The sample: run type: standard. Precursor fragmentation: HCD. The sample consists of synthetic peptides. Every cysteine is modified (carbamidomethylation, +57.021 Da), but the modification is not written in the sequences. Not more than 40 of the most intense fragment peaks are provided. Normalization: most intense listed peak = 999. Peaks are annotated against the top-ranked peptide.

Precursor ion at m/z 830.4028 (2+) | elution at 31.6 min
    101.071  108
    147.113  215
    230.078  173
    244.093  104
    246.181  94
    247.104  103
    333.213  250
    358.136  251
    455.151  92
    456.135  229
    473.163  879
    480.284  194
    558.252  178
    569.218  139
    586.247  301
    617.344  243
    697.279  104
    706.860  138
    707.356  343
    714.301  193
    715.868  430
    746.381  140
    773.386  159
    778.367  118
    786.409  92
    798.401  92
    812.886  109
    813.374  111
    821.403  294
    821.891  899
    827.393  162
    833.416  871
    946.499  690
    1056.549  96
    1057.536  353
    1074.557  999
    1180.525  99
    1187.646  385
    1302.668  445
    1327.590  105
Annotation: 147.113 -> y1 +K, 246.181 -> y2 +V, 333.213 -> y3 +S, 480.284 -> y4 +F, 617.344 -> y5 +H, 746.381 -> y6 +E, 833.416 -> y7 +S, 946.499 -> y8 +L, 1074.557 -> y9 +Q, 1187.646 -> y10 +I, 1302.668 -> y11 +D, 715.868 -> y12(2+) +Q, 773.386 -> y13(2+) +D, 230.078 -> b2 +ND, 358.136 -> b3 +Q, 473.163 -> b4 +D, 586.247 -> b5 +I, 714.301 -> b6 +Q, 827.393 -> b7 +L, 1180.525 -> b10 +SEH, 1327.590 -> b11 +F, 1056.549 -> y9-H2O, 1057.536 -> y9-NH3, 706.860 -> y12-H2O(2+), 707.356 -> y12-NH3(2+), 455.151 -> b4-H2O, 456.135 -> b4-NH3, 569.218 -> b5-NH3, 697.279 -> b6-NH3, 558.252 -> a5, 821.403 -> parent-H2O(2+), 821.891 -> parent-NH3(2+), 244.093 -> internal DQ, 101.071 -> Imm-Q
Peptide call: NDQDIQLSEHFSVK
Match probability: 0.99
Chemical formula: C71H110N20O26; Monoisotopic mass: 1658.7900 Da; Cleavages seen: 13 of 13; Order taken from the database: none